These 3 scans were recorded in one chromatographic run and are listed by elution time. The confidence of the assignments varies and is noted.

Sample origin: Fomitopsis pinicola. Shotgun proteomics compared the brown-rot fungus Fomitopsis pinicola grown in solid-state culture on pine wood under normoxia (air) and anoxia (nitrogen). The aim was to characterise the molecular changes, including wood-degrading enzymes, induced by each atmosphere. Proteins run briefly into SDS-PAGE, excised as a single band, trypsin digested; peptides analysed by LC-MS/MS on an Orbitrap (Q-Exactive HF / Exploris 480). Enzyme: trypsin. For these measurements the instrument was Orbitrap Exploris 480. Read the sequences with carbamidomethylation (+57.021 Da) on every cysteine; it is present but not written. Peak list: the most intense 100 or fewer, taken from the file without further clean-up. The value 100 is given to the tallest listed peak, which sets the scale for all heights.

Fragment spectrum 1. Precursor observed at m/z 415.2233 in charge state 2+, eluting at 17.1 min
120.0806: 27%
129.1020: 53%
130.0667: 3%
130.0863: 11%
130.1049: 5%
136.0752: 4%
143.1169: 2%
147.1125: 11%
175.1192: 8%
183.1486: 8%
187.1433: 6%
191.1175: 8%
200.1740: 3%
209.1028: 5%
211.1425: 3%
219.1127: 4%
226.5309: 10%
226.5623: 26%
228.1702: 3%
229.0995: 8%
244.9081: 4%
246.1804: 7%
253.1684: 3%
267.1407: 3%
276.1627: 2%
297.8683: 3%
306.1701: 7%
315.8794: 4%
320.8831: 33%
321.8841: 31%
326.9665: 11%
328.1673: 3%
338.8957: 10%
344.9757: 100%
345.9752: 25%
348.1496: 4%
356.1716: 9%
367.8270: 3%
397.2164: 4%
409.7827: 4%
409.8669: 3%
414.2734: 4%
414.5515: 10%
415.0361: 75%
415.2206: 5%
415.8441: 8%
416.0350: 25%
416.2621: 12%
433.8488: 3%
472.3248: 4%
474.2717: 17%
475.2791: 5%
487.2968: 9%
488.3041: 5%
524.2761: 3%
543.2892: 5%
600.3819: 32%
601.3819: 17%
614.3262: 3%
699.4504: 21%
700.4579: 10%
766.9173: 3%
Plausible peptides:
  FAHPMVK (confidence 25%)
  other (confidence 75%)
Labelled peaks:
129.1020,y1-H2O
120.0806,imm F
474.2717,y4
147.1125,y1
130.0863,y1-NH3
356.1716,b3
191.1175,a2
306.1701,y5(2+)
246.1804,y2
130.1049,y1-H2O M+1
415.2206,precursor(2+)
475.2791,y4 M+1
219.1127,b2
228.1702,y2-H2O

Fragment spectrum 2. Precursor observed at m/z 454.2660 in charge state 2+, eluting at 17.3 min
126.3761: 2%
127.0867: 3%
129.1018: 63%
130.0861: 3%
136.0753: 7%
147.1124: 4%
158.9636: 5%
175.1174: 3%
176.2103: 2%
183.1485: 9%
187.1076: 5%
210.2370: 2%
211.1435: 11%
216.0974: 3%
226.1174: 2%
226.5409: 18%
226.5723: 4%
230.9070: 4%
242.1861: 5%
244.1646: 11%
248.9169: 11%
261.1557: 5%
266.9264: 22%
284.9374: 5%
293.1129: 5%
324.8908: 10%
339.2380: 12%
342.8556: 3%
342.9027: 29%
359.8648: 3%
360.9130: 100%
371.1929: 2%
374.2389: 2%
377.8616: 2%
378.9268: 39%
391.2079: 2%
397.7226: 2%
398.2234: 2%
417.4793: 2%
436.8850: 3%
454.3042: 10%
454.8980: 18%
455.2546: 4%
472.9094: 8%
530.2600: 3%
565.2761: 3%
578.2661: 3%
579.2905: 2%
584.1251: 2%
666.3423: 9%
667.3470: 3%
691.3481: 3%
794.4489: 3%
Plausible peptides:
  IKYEINK (confidence 60%)
  LKYEINK (confidence 10%)
  other (confidence 30%)
Mass alone cannot separate the I and L versions.
Labelled peaks, taking the likeliest candidate:
129.1018,y1-H2O
666.3423,y5
136.0753,imm Y
261.1557,y2
242.1861,b2
147.1124,y1
667.3470,y5 M+1
130.0861,y1-NH3
374.2389,y3
397.7226,y6(2+)

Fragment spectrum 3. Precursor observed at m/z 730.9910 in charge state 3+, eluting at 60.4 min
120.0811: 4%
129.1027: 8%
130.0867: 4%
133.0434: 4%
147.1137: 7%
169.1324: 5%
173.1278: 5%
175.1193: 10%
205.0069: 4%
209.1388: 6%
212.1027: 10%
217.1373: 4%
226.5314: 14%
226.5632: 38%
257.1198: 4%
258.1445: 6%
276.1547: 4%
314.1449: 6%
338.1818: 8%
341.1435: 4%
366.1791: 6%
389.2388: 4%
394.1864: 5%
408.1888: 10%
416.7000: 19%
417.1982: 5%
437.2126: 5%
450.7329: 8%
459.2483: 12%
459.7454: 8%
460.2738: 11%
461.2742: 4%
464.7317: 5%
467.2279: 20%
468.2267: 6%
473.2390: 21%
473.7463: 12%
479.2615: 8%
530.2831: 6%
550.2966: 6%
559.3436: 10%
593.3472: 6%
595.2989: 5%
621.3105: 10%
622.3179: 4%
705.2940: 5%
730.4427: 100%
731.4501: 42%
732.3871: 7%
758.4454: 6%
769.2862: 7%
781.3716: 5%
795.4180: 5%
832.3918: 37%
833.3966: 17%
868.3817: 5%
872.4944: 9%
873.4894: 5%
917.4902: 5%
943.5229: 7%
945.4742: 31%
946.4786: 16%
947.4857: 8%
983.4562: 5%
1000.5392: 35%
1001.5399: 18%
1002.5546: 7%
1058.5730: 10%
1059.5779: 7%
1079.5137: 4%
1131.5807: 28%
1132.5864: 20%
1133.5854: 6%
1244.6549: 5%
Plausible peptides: no confident match
Part of the spectrum fits: SIHEPGPNIIMGANAQVALEK (3+, m/z 730.38): y1 147.1137, y2 276.1547, b3 338.1818, y3 389.2388, y4 460.2738, b4 467.2279, y5 559.3436, y7 758.4454, b8 832.3918, y9 943.5229, b9 945.4742, y10 1000.5392, y11 1131.5807